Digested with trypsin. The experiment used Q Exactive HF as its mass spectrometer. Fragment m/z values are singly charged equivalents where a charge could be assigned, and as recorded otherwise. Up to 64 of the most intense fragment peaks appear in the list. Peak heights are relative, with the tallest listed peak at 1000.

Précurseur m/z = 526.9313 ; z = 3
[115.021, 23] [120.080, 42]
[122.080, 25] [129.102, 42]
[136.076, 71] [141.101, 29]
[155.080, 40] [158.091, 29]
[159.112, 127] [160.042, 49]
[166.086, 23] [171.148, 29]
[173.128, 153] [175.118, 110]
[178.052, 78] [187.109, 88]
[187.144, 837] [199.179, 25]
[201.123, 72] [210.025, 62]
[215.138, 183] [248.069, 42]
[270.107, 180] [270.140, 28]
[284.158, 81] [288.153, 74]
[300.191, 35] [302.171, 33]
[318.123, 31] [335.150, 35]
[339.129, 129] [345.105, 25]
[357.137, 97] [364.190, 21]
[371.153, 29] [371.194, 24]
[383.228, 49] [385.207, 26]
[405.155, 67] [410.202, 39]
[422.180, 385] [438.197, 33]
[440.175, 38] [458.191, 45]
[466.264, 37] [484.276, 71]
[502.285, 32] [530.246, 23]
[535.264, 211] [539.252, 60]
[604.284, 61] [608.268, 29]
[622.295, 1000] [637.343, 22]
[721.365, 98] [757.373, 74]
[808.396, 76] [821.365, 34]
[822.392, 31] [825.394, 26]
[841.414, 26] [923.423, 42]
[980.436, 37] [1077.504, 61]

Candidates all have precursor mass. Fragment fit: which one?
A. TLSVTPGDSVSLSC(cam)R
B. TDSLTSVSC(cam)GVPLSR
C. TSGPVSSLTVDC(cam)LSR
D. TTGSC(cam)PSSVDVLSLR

Answer: A (TLSVTPGDSVSLSC(cam)R).

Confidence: 0.99
Explained peaks:
y5	622.295
a2	187.144
y3	422.180
y4	535.264
b2	215.138
int(PGD)	270.107
int(LS-CO)	173.128
int(SV-CO)	159.112
y1	175.118
y6	721.365
int(PGDS)	357.137
int(SV)	187.109
b3-H2O	284.158
y7	808.396
int(SVT)	288.153
int(LS)	201.123
b5-H2O	484.276
y3-NH3	405.155
y10	1077.504
y5-H2O	604.284
y10 2+	539.252
b4-H2O	383.228
int(SC(cam))	248.069
y8	923.423
int(PG)	155.080
y9	980.436
y2	335.150
int(LSV)	300.191
b3	302.171
b5	502.285
y2-NH3	318.123
int(TPGD)	371.153
y1-NH3	158.091
int(SVTP)	385.207
y10-H2O 2+	530.246